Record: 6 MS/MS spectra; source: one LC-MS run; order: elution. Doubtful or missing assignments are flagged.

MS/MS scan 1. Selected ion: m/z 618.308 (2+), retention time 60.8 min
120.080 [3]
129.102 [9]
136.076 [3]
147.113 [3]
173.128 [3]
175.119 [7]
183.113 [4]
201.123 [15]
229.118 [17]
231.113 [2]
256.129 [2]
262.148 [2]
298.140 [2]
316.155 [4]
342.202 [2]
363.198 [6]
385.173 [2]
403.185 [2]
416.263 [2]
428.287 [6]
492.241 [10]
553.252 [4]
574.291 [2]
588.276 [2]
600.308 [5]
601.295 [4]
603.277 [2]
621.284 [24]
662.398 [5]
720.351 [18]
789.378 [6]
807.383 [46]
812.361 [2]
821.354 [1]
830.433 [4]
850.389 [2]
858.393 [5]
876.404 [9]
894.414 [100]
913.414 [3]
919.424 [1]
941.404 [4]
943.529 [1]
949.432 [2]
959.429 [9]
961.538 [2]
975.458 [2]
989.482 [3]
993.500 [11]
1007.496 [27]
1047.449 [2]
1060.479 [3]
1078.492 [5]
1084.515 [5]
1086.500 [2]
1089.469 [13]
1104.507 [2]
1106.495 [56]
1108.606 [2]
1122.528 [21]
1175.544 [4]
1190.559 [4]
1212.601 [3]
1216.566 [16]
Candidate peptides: no confident match
Neutral mass: 1234.601 Da

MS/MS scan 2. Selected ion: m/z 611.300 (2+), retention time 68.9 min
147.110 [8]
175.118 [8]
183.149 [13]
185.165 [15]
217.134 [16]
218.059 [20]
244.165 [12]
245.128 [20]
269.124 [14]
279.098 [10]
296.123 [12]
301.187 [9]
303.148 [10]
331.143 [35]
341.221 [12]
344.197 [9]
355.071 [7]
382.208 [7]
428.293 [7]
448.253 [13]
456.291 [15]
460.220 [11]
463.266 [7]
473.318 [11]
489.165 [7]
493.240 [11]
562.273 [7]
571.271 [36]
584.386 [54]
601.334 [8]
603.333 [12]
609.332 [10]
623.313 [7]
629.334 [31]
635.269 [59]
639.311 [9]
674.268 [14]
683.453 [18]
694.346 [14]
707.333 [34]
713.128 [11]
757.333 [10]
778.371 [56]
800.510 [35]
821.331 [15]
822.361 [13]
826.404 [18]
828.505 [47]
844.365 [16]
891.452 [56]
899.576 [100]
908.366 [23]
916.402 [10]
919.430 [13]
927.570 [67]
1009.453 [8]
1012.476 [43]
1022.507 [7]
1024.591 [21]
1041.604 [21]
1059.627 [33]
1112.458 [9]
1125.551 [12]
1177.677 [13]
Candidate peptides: {"C(cam)GILAGSDFGPK": "99%"}
Cleavages seen: 7 of 11 | Neutral mass: 1220.585 Da
Explained peaks: {"y2": 244.165, "y3": 301.187, "y4": 448.253, "y7": 707.333, "y8": 778.371, "y9": 891.452, "b2": 218.059, "b3": 331.143, "a3": 303.148}

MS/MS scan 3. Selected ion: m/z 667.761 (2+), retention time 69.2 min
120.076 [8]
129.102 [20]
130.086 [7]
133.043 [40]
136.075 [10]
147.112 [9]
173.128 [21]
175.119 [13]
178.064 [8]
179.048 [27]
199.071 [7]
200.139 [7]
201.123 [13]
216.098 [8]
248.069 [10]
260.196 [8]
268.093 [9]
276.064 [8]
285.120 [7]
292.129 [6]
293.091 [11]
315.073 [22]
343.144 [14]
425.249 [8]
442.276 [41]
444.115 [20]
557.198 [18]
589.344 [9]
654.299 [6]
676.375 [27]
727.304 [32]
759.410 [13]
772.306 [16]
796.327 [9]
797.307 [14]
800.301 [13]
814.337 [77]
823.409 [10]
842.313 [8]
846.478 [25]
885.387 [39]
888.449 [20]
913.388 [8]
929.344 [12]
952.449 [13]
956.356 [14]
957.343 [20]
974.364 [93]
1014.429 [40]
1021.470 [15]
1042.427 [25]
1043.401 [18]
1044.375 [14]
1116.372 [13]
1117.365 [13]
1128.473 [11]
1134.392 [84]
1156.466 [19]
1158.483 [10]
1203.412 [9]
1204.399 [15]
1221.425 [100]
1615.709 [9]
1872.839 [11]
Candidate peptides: {"LSC(cam)C(cam)SGLLENC(cam) and a sodium ion in place of a proton (+21.982 Da), position not fixed by the fragments": "90%"}
Neutral mass: 1333.507 Da
Explained peaks: {"y1": 179.048, "y2": 293.091, "y3": 444.115, "y4": 557.198, "y6": 727.304, "y7": 814.337, "y8": 974.364, "y9": 1134.392, "y10": 1221.425, "b2": 201.123, "b9": 1042.427, "b10": 1156.466, "y2-NH3": 276.064, "y7-H2O": 796.327, "y7-NH3": 797.307, "y8-H2O": 956.356, "y8-NH3": 957.343, "y9-NH3": 1117.365, "y10-H2O": 1203.412, "y10-NH3": 1204.399, "b3-H2O": 343.144, "a2": 173.128, "a9": 1014.429, "a10": 1128.473, "SC(cam) internal": 248.069, "immonium C(cam)": 133.043}

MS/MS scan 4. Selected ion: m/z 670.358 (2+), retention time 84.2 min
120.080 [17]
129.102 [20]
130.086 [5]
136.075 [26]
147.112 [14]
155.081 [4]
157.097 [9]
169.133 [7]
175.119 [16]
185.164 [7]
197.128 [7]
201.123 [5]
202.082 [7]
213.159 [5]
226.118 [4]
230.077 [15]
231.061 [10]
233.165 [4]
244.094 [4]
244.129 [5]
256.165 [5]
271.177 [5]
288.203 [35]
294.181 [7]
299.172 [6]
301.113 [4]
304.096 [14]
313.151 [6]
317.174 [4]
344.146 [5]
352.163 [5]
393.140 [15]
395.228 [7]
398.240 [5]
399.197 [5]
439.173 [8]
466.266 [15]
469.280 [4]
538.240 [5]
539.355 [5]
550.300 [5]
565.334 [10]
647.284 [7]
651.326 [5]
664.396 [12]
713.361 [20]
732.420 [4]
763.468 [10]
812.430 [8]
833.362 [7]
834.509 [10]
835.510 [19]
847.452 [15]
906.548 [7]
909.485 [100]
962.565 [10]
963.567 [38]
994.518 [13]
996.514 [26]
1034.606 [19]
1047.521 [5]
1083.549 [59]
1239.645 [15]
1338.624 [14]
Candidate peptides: {"VGVSSPVYFDLR with an M+1 precursor": "99%"}
Cleavages seen: 10 of 11 | Neutral mass: 1338.701 Da (M+1 peak)
Explained peaks: {"y1": 175.119, "y2": 288.203, "y4": 550.300, "y5": 713.361, "y6": 812.430, "y7": 909.485, "y8": 996.514, "y9": 1083.549, "y11": 1239.645, "b2": 157.097, "b3": 256.165, "y2-NH3": 271.177, "a2": 129.102, "PV-CO internal": 169.133, "PV internal": 197.128, "GVS-H2O internal": 226.118, "GVS internal": 244.129, "immonium F": 120.080, "immonium Y": 136.075}

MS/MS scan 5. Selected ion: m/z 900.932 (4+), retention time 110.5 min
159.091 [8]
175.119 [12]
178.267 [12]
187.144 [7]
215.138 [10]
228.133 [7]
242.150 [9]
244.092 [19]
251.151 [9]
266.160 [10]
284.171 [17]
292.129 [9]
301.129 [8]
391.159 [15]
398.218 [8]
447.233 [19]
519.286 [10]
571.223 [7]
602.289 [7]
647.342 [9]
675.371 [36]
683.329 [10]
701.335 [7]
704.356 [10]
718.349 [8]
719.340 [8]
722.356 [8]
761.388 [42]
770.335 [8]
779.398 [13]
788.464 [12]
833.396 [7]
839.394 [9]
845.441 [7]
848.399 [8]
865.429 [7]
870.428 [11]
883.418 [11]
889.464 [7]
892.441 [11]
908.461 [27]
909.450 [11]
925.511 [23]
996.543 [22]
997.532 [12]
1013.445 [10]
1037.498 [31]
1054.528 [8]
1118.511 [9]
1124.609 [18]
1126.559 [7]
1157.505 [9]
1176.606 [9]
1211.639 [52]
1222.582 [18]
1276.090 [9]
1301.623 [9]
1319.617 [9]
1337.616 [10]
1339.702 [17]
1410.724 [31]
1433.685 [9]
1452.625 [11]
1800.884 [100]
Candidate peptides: {"ITGNNFALGYAAGDLVFHTSVDN(deam)GQEFGGSIYHK": "90%"}
Cleavages seen: 11 of 33 | Neutral mass: 3599.699 Da
Explained peaks: {"y2": 284.171, "y3": 447.233, "y5": 647.342, "y7": 761.388, "y8": 908.461, "y9": 1037.498, "y11": 1222.582, "y12": 1337.616, "y13": 1452.625, "b2": 215.138, "b7": 718.349, "y2-H2O": 266.160, "a2": 187.144, "ALG internal": 242.150, "AGD internal": 244.092, "GYA internal": 292.129, "EFGG internal": 391.159}

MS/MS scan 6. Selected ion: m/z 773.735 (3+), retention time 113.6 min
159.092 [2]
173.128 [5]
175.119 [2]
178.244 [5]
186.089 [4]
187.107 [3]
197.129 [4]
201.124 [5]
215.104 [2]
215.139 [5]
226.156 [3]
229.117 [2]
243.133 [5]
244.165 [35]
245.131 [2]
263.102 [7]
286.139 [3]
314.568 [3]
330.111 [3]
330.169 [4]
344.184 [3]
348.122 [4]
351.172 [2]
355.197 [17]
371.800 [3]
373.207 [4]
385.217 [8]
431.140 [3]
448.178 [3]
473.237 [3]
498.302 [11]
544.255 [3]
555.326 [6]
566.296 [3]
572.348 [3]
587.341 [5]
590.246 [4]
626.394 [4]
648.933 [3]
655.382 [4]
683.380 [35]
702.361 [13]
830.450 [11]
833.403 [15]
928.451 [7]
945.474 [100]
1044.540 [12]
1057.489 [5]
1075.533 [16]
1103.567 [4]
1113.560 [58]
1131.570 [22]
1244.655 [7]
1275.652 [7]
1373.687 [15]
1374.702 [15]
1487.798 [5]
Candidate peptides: unassigned
Neutral mass: 2318.183 Da

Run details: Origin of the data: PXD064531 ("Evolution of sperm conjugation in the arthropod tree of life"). Experimental condition: organism: Cuerna striata; material: spermatostyles (pooled from several males); extract: SDS-PAGE gel slice, in-gel tryptic digest; fraction: gel slice 4. The proteins underwent trypsin digestion. Recorded on Orbitrap Fusion Lumos.